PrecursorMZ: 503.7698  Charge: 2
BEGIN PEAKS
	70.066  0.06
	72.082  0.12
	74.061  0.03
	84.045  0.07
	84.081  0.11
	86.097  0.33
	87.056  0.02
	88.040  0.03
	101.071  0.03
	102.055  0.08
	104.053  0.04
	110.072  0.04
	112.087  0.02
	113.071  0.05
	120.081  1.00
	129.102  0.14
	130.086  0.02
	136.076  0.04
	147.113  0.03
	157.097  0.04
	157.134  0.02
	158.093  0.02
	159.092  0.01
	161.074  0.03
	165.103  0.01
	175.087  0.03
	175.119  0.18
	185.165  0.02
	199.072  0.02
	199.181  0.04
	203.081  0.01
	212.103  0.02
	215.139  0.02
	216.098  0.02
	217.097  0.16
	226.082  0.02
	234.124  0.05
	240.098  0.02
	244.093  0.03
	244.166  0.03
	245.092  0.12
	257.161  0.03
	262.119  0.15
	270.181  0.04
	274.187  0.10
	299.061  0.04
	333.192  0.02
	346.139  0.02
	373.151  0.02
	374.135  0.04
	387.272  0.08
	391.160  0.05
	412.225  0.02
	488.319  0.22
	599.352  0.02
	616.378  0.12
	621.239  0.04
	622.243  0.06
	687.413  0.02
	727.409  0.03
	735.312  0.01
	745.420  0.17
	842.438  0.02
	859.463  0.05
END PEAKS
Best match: FDQQTIVR
Match confidence: 99%
Not ruled out: none
PTMs: none; Calculated monoisotopic mass: 1005.5243 Da; Intensity explained: 62%; Backbone bonds with an ion: 6 of 7; From protein: Galectin (lgals3a, A0A8C4IQQ3); Residues: 297-304; Organism: Dicentrarchus labrax; Observed mass: 1005.525 Da; Residues whose order the peaks leave open: D2-Q3
Fragment ions: 72.082 (imm(V)) | 74.061 (imm(T)) | 84.045 (imm(Q-NH3)) | 86.097 (imm(L/I)) | 88.040 (imm(D)) | 101.071 (imm(Q)) | 112.087 (imm(R-NH3)) | 120.081 (imm(F)) | 158.093 (y1-NH3) | 175.119 (y1) | 215.139 (int. TI) | 216.098 (int. DQ-CO) | 244.093 (int. DQ) | 245.092 (b2-H2O) | 257.161 (y2-NH3) | 274.187 (y2) | 373.151 (b3-H2O) | 374.135 (b3-NH3) | 387.272 (y3) | 391.160 (b3) | 488.319 (y4) | 599.352 (y5-NH3) | 616.378 (y5) | 727.409 (y6-NH3) | 842.438 (y7-NH3) | 859.463 (y7)

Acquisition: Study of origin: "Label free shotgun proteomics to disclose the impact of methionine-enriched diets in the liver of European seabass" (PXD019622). Source species: Dicentrarchus labrax. Sample conditions: material: liver; time: 85 days of feeding. Proteolysis was carried out with trypsin. MS instrument: Q Exactive.